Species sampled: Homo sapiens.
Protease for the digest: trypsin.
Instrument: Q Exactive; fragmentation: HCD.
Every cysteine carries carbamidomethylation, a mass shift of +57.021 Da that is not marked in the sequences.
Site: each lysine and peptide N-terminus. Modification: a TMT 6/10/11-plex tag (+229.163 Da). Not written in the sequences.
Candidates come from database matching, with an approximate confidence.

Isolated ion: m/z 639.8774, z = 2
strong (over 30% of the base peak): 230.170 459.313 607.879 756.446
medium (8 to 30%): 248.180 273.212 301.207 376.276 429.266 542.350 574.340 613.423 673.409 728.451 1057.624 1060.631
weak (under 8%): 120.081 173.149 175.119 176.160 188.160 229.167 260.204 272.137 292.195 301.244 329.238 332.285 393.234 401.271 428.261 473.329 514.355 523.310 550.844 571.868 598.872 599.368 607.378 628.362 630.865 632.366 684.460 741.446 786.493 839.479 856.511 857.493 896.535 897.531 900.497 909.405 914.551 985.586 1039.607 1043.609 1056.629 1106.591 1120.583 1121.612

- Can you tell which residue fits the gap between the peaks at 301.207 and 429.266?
  The residue mass of glutamine (Q) is 128.059, which matches the gap of 128.059.

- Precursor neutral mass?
  Mass (neutral) 1277.740 Da, computed as (m/z − 1.00728) × 2.

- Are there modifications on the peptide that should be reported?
  Yes. Reportable: oxidation on M6.

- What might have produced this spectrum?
  #1 AQLVDM[Oxidation]K	probable

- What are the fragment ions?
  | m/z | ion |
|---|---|
| 376.276 | y1 +K |
| 523.310 | y2 +M[Oxidation] |
| 301.207 | b1 +A |
| 429.266 | b2 +Q |
| 542.350 | b3 +L |
| 756.446 | b5 +VD |
| 459.313 | y2-CH4SO |
| 574.340 | y3-CH4SO |
| 673.409 | y4-CH4SO |
| 786.493 | y5-CH4SO |
| 914.551 | y6-CH4SO |
| 839.479 | b6-CH4SO |
| 273.212 | a1 |
| 401.271 | a2 |
| 514.355 | a3 |
| 728.451 | a5 |
| 607.879 | p-CH4SO(2+) |
| 230.170 | tag ion |

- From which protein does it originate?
  Fibrinogen alpha chain (FGA, P02671), residues 161 to 167.

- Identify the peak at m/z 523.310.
  Ion: y2. m/z: 523.310. Corresponds to the last 2 residues (MK), charge 1+.

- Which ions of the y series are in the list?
  y1 and y2.